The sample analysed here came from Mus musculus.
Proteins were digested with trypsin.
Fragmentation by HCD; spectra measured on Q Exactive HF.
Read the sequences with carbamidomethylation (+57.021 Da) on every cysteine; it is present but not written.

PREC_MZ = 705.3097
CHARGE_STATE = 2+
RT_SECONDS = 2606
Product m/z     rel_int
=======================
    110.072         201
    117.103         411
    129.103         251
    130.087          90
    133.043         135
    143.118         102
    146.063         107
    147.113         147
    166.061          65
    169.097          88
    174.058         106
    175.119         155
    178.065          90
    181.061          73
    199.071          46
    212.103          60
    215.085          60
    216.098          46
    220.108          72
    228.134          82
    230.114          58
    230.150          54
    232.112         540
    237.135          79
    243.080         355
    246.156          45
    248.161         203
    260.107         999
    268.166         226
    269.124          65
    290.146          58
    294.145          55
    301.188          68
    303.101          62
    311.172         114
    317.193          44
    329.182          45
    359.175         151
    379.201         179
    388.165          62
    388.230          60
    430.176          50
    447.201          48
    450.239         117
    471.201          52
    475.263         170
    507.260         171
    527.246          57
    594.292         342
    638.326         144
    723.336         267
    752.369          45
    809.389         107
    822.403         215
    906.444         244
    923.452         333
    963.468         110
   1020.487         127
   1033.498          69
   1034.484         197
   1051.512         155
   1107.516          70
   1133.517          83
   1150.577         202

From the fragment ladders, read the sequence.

A precursor at m/z 705.3097 with charge 2+ means a neutral mass of 1408.605 Da.

y ions read from the C-terminal end; the starting point is water plus a proton (19.018):
y1 175.119: +156.101 = R
y2 246.156: +71.037 = A
y3 317.193: +71.037 = A
y4 388.230: +71.037 = A
y5 475.263: +87.033 = S
y6 638.326: +163.063 = Y
y7 752.369: +114.043 = N
y8 809.389: +57.020 = G
y9 906.444: +97.055 = P
y10 963.468: +57.024 = G
y11 1020.487: +57.019 = G
y12 1107.516: +87.029 = S
What is left from the last y ion to MH+: 302.10 = a gap (residues unknown)

b series, N-terminal end first, starting from the mass of a proton (1.007):
b1 174.058: +173.051 = M with the terminal +42.01
b2 303.101: +129.043 = E

Matched to [Acetyl]-MESGGPGNYSAAAR, 1408.604 Da calc.

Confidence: almost certain
Explained peaks:
y1: 175.119
y2: 246.156
y3: 317.193
y4: 388.230
y5: 475.263
y6: 638.326
y7: 752.369
y8: 809.389
y9: 906.444
y10: 963.468
y11: 1020.487
y12: 1107.516
b1: 174.058
b2: 303.101
a1: 146.063
Probably mixed in: VCVQTVESGAMTK [z=2] - y1 147.113, y2 248.161, b2 260.107, b3 359.175, y3 379.201, y4 450.239, y5 507.260, y6 594.292, y7 723.336, y8 822.403, y9 923.452, y10 1051.512, y11 1150.577